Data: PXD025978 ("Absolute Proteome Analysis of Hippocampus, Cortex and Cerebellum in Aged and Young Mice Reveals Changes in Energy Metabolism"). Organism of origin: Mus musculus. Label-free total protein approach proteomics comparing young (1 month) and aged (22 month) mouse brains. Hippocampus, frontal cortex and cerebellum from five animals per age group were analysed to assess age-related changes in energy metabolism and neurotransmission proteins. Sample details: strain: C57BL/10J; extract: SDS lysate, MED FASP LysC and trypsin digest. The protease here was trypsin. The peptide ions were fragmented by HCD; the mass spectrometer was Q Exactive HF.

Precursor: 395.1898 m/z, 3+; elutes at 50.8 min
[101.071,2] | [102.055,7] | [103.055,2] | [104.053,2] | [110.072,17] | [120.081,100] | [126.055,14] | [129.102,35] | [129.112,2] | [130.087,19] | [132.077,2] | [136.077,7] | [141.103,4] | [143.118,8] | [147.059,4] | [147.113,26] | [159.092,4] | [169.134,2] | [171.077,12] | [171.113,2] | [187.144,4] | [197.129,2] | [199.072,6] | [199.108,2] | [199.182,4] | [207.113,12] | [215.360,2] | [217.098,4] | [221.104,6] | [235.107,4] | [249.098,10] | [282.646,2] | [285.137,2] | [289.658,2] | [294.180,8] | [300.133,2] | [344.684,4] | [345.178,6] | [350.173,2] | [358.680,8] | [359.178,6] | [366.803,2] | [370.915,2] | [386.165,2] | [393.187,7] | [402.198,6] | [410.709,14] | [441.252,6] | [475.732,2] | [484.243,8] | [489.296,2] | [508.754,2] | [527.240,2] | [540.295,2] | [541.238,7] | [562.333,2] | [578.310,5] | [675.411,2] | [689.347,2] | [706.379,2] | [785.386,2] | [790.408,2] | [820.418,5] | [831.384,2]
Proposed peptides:
- ESFNQHFFK, 99%
Modifications: none
Molecular formula: C56H74N14O15
Calculated monoisotopic mass: 1182.5458 Da
Mass error: +1.5 ppm
Cleavages seen: 7 of 8
Protein: Semaphorin-4D (Sema4d, O09126)
Protein's organism: Mus musculus
Residues the ladder does not order: E1-S2
Annotated peaks: 101.071 is imm. Q, 102.055 is a1, 110.072 is imm. H, 120.081 is imm. F, 129.102 is y1-H2O, 130.087 is y1-NH3, 147.113 is y1, 199.072 is b2-H2O, 207.113 is internal SF-CO, 217.098 is internal SF-H2O, 235.107 is internal SF, 285.137 is internal HF, 289.658 is y4++, 294.180 is y2, 345.178 is y5-NH3++, 402.198 is y6-NH3++, 410.709 is y6++, 441.252 is y3, 475.732 is y7-NH3++, 484.243 is y7++, 527.240 is internal FNQH, 578.310 is y4, 689.347 is y5-NH3, 706.379 is y5, 820.418 is y6